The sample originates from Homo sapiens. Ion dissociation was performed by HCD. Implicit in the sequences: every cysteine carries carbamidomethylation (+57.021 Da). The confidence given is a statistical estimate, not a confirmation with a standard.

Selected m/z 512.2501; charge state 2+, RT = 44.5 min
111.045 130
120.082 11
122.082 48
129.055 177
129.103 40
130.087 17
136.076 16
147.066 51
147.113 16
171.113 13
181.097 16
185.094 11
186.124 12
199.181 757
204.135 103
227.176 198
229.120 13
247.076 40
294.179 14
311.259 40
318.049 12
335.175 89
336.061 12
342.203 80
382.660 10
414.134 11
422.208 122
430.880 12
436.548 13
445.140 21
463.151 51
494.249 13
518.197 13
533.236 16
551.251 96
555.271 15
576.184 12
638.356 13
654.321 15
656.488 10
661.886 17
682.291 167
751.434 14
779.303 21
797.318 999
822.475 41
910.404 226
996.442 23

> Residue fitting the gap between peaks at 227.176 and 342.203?
The observed gap, 115.027, agrees with the residue mass of aspartate (D), 115.027.

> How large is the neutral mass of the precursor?
From (m/z − 1.00728) × 2 we get 1022.486 Da.

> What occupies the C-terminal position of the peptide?
Lysine (K).

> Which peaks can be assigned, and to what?
147.11: y1
204.14: y2
335.18: y3
422.21: y4
551.25: y5
682.29: y6
797.32: y7
910.40: y8
227.18: b2
342.20: b3
129.10: y1-H2O
130.09: y1-NH3
186.12: y2-H2O
533.24: y5-H2O
779.30: y7-H2O
199.18: a2
229.12: int. LD
247.08: int. DM
463.15: int. DMES

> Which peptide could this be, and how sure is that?
LLDMESMGK
Estimated confidence: 0.99